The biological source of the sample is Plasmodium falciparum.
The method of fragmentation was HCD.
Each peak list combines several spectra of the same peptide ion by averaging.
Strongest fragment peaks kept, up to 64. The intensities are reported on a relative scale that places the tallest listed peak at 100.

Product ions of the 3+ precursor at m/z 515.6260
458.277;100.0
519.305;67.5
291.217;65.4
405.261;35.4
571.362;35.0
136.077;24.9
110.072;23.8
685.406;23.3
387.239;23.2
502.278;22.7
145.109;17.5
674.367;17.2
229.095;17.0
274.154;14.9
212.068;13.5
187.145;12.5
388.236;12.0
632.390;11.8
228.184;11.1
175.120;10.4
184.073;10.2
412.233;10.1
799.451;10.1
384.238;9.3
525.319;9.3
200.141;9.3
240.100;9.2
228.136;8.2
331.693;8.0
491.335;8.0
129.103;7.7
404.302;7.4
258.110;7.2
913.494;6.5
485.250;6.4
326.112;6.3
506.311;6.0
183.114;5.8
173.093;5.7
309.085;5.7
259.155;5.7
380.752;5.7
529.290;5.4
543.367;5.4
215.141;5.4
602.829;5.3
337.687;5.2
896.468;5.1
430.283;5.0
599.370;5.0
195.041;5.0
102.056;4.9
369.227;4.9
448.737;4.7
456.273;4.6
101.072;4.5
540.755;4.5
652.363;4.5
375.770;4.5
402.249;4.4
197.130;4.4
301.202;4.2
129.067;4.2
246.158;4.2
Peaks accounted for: 102.056 -> imm. E, 145.109 -> tag ion, 200.141 -> int. IN-28, 228.136 -> int. IN, 229.095 -> int. NN, 246.158 -> a1, 274.154 -> b1, 291.217 -> y1, 369.227 -> b2-18, 387.239 -> b2, 388.236 -> y2-17, 405.261 -> y2, 430.283 -> a3, 458.277 -> b3, 502.278 -> y3-17, 519.305 -> y3, 543.367 -> a4, 571.362 -> b4, 632.390 -> y4, 685.406 -> b5, 799.451 -> b6, 896.468 -> b7-17, 913.494 -> b7
Candidate peptides:
1. (itraq4)-EIAINNNINNK(itraq4) (confidence 0.99)
PTMs: an iTRAQ 4-plex tag on the N-terminus and an iTRAQ 4-plex tag on K11
Calculated mass: 1543.8562 Da
Matched intensity: 61%
Order not fixed by the main ion series: none